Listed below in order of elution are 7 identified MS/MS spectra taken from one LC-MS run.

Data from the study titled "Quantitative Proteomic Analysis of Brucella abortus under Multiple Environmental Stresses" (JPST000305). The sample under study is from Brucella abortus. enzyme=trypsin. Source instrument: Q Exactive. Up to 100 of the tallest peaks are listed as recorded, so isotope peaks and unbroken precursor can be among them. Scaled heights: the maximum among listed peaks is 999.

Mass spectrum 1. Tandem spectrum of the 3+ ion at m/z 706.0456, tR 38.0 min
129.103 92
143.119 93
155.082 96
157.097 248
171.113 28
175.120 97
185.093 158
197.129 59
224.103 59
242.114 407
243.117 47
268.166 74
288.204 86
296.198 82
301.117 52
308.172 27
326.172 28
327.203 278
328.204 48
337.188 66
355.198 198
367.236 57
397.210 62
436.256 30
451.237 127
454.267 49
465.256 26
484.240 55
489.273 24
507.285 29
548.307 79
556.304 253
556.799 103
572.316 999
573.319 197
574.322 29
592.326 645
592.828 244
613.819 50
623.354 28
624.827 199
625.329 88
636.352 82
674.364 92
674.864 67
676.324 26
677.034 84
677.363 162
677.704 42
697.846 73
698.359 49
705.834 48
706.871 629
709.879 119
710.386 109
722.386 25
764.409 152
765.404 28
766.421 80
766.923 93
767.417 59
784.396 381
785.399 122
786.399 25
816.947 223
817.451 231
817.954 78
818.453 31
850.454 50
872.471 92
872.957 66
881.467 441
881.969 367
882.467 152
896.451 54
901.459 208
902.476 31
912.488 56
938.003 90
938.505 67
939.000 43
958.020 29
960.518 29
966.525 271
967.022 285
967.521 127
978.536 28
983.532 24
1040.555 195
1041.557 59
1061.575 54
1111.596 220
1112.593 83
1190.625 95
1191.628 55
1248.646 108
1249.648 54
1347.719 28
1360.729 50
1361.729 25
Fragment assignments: 143.12 = int. GI-28 | 155.08 = int. PG | 157.10 = a2 | 171.11 = int. GI | 175.12 = y1 | 185.09 = b2 | 224.10 = b3-18 | 242.11 = b3 | 243.12 = b3 13C | 268.17 = int. PGI | 308.17 = int. AVH | 327.20 = a4 | 328.20 = a4 13C | 337.19 = b4-18 | 355.20 = b4 | 397.21 = int. PGIE | 484.24 = b5 | 556.30 = y12^2 | 572.32 = y6 | 573.32 = y6 13C | 574.32 = y6 13C2 | 624.83 = y13^2 | 625.33 = y13^2 13C | 674.36 = y14^2 | 674.86 = y14^2 13C | 677.03 = y21^3 | 677.36 = y21^3 13C | 709.88 = y15^2 | 710.39 = y15^2 13C | 766.42 = y16^2 | 766.92 = y16^2 13C | 784.40 = y8 | 785.40 = y8 13C | 786.40 = y8 13C2 | 816.95 = y17^2 | 817.45 = y17^2 13C | 817.95 = y17^2 13C2 | 818.45 = y17^2 13C3 | 872.47 = y18-18^2 | 872.96 = y18-17^2 | 881.47 = y18^2 | 881.97 = y18^2 13C | 882.47 = y18^2 13C2 | 912.49 = y9 | 938.00 = y19^2 | 938.51 = y19^2 13C | 939.00 = y19^2 13C2 | 958.02 = y20-17^2 | 966.53 = y20^2 | 967.02 = y20^2 13C | 967.52 = y20^2 13C2 | 983.53 = y10 | 1040.56 = y11 | 1041.56 = y11 13C | 1111.60 = y12 | 1112.59 = y12 13C | 1248.65 = y13 | 1249.65 = y13 13C | 1347.72 = y14
Sequence: SPGIETLAVHAGAKPDPATGAR
Confidence in the match: 0.99

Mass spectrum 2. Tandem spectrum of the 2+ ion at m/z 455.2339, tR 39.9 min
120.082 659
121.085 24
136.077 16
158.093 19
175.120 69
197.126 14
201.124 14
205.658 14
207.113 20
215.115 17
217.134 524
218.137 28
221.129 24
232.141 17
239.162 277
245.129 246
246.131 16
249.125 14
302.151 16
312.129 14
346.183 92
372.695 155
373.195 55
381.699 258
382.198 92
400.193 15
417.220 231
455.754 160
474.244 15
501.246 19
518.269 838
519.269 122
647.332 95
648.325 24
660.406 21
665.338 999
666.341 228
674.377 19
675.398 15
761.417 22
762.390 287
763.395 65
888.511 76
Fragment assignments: 120.08 = imm. F | 121.09 = imm. F 13C | 158.09 = y1-17 | 175.12 = y1 | 215.12 = y2-17 | 217.13 = a2 | 218.14 = a2 13C | 221.13 = int. FT-28 | 232.14 = y2 | 245.13 = b2 | 246.13 = b2 13C | 249.13 = int. FT | 346.18 = y3 | 372.70 = y7-18^2 | 373.20 = y7-18^2 13C | 381.70 = y7^2 | 382.20 = y7^2 13C | 400.19 = y4-17 | 417.22 = y4 | 501.25 = y5-17 | 518.27 = y5 | 519.27 = y5 13C | 647.33 = y6-18 | 665.34 = y6 | 666.34 = y6 13C | 762.39 = y7 | 763.40 = y7 13C
Sequence: FPFTANGR
Confidence in the match: 0.99

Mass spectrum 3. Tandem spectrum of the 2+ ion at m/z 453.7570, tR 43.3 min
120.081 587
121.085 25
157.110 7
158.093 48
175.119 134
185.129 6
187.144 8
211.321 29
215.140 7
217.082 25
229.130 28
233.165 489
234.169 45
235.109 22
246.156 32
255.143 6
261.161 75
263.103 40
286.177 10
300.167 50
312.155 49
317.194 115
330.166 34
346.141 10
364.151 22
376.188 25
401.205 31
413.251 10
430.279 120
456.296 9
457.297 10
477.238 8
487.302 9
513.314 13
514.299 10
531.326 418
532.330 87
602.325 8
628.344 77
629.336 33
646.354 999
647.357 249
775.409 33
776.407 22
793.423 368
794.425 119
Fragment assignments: 120.08 = imm. F | 121.09 = imm. F 13C | 157.11 = y1-18 | 158.09 = y1-17 | 175.12 = y1 | 185.13 = int. LA | 187.14 = int. TL-28 | 215.14 = int. TL | 217.08 = int. DT | 229.13 = y2-17 | 233.17 = a2 | 234.17 = a2 13C | 235.11 = int. FD-28 | 246.16 = y2 | 261.16 = b2 | 263.10 = int. FD | 286.18 = int. TLA | 300.17 = y3-17 | 312.16 = int. DTL-18 | 317.19 = y3 | 330.17 = int. DTL | 346.14 = int. FDT-18 | 364.15 = int. FDT | 376.19 = b3 | 401.21 = int. DTLA | 413.25 = y4-17 | 430.28 = y4 | 477.24 = b4 | 513.31 = y5-18 | 514.30 = y5-17 | 531.33 = y5 | 532.33 = y5 13C | 628.34 = y6-18 | 646.35 = y6 | 647.36 = y6 13C | 775.41 = y7-18 | 776.41 = y7-18 13C | 793.42 = y7 | 794.43 = y7 13C
Sequence: LFDTLAAR
Confidence in the match: 0.99

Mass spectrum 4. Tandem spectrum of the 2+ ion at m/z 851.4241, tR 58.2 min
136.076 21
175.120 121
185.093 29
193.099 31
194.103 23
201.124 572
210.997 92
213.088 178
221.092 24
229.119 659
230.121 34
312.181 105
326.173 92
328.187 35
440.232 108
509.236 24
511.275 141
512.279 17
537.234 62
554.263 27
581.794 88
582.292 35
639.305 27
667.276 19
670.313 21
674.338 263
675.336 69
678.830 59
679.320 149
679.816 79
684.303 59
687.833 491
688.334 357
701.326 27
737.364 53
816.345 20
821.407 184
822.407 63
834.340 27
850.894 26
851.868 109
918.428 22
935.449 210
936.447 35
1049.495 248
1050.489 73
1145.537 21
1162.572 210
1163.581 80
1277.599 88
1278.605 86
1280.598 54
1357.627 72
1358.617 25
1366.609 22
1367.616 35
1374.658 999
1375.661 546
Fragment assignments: 136.08 = imm. Y | 175.12 = y1 | 185.09 = int. PD-28 | 201.12 = a2 | 213.09 = int. PD | 229.12 = b2 | 230.12 = b2 13C | 312.18 = y2 | 326.17 = int. PDL | 328.19 = b3 | 440.23 = y3 | 511.28 = y4 | 512.28 = y4 13C | 581.79 = y9^2 | 582.29 = y9^2 13C | 639.31 = y10^2 | 674.34 = y5 | 675.34 = y5 13C | 678.83 = y11-18^2 | 679.32 = y11-17^2 | 679.82 = y11-17^2 13C | 687.83 = y11^2 | 688.33 = y11^2 13C | 701.33 = int. PDLNNF | 737.36 = y12^2 | 821.41 = y6 | 822.41 = y6 13C | 918.43 = y7-17 | 935.45 = y7 | 936.45 = y7 13C | 1049.50 = y8 | 1050.49 = y8 13C | 1162.57 = y9 | 1163.58 = y9 13C | 1277.60 = y10 | 1278.61 = y10 13C | 1357.63 = y11-17 | 1374.66 = y11 | 1375.66 = y11 13C
Sequence: DLVPDLNNFYAQHR
Confidence in the match: 0.99

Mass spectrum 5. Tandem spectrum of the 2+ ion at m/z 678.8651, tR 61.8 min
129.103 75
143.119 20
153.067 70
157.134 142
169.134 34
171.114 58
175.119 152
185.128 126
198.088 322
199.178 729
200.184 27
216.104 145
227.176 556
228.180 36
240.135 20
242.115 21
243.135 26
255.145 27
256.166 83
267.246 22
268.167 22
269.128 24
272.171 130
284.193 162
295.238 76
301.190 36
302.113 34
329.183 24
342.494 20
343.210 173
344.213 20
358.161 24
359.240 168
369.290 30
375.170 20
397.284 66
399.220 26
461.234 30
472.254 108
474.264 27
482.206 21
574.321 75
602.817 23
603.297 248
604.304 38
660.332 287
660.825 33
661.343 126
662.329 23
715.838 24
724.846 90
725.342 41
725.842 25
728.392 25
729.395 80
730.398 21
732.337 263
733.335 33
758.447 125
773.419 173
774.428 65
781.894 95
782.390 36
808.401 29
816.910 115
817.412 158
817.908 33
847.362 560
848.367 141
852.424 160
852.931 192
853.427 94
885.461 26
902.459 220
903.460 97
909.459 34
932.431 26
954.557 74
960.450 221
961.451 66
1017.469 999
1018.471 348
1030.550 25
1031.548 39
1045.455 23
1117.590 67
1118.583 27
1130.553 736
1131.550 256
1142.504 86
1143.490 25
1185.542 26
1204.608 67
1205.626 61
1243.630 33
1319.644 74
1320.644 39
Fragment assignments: 143.12 = int. LG-28 | 171.11 = int. LG | 175.12 = y1 | 199.18 = a2 | 227.18 = b2 | 228.18 = b2 13C | 255.15 = y2-17 | 272.17 = y2 | 343.21 = y3 | 344.21 = y3 13C | 358.16 = y6-17^2 | 397.28 = b4 | 472.25 = y4 | 603.30 = y5 | 604.30 = y5 13C | 732.34 = y6 | 733.34 = y6 13C | 847.36 = y7 | 848.37 = y7 13C | 960.45 = y8 | 961.45 = y8 13C | 1017.47 = y9 | 1018.47 = y9 13C | 1130.55 = y10 | 1131.55 = y10 13C | 1243.63 = y11
Sequence: LLLGLDEMEAPR
Confidence in the match: 0.99

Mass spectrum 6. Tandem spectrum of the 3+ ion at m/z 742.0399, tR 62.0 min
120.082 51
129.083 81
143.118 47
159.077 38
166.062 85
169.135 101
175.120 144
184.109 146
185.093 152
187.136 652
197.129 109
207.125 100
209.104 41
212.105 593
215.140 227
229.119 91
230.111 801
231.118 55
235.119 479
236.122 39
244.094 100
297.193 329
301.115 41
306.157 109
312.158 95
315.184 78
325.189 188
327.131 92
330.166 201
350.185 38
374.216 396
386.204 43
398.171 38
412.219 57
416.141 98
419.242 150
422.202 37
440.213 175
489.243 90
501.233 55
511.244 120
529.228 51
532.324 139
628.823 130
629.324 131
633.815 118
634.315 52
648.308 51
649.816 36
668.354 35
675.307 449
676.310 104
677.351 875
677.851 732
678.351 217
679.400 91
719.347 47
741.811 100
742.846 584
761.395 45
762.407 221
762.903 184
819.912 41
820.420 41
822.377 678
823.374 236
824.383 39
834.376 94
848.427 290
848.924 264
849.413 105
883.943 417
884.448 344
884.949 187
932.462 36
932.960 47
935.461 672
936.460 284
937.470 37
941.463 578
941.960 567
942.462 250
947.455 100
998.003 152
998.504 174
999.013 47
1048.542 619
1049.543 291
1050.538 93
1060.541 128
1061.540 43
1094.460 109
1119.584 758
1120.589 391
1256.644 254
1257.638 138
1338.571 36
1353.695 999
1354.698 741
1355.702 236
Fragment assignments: 120.08 = imm. F | 175.12 = y1 | 197.13 = int. TL-18 | 207.13 = int. PH-28 | 209.10 = int. HA | 212.11 = b3-18 | 215.14 = int. TL | 229.12 = int. LD | 230.11 = b3 | 235.12 = int. PH | 236.12 = int. PH 13C | 244.09 = int. DQ | 301.12 = int. AGDG | 306.16 = int. PHA | 312.16 = int. TLD-18 | 325.19 = b4-18 | 330.17 = int. TLD | 374.22 = y3 | 419.24 = int. LPHA | 440.21 = b5-18 | 489.24 = y4 | 532.32 = int. PHALL | 628.82 = y11^2 | 629.32 = y11^2 13C | 675.31 = y6 | 676.31 = y6 13C | 677.35 = y12^2 | 677.85 = y12^2 13C | 678.35 = y12^2 13C2 | 679.40 = int. PHALLF | 762.41 = y14^2 | 762.90 = y14^2 13C | 819.91 = y15^2 | 820.42 = y15^2 13C | 822.38 = y7 | 823.37 = y7 13C | 824.38 = y7 13C2 | 848.43 = y16^2 | 848.92 = y16^2 13C | 883.94 = y17^2 | 884.45 = y17^2 13C | 884.95 = y17^2 13C2 | 932.46 = y18-18^2 | 932.96 = y18-18^2 13C | 935.46 = y8 | 936.46 = y8 13C | 937.47 = y8 13C2 | 941.46 = y18^2 | 941.96 = y18^2 13C | 942.46 = y18^2 13C2 | 998.00 = y19^2 | 998.50 = y19^2 13C | 999.01 = y19^2 13C2 | 1048.54 = y9 | 1049.54 = y9 13C | 1050.54 = y9 13C2 | 1119.58 = y10 | 1120.59 = y10 13C | 1256.64 = y11 | 1257.64 = y11 13C | 1353.70 = y12 | 1354.70 = y12 13C | 1355.70 = y12 13C2
Sequence: GATLDAGDGLPHALLFGEDQAR
Confidence in the match: 0.99

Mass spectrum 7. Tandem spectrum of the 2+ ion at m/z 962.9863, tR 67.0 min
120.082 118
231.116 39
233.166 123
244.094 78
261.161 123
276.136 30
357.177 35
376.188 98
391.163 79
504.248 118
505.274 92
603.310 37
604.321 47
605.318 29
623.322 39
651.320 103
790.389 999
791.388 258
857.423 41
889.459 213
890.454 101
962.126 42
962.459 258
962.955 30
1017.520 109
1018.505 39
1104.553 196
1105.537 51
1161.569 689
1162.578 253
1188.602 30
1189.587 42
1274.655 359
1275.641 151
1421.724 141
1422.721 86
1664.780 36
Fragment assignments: 120.08 = imm. F | 233.17 = a2 | 244.09 = int. DQ | 261.16 = b2 | 276.14 = int. QF | 357.18 = int. LDQ | 376.19 = b3 | 391.16 = int. DQF | 504.25 = b4 | 505.27 = y5 | 623.32 = a5 | 651.32 = b5 | 790.39 = y8 | 791.39 = y8 13C | 889.46 = y9 | 1017.52 = y10 | 1018.51 = b9-18 | 1104.55 = y11 | 1161.57 = y12 | 1162.58 = y12 13C | 1274.66 = y13 | 1421.72 = y14 | 1422.72 = y14 13C
Sequence: FLDQFLGSQVPGMSGSVR
Confidence in the match: 0.99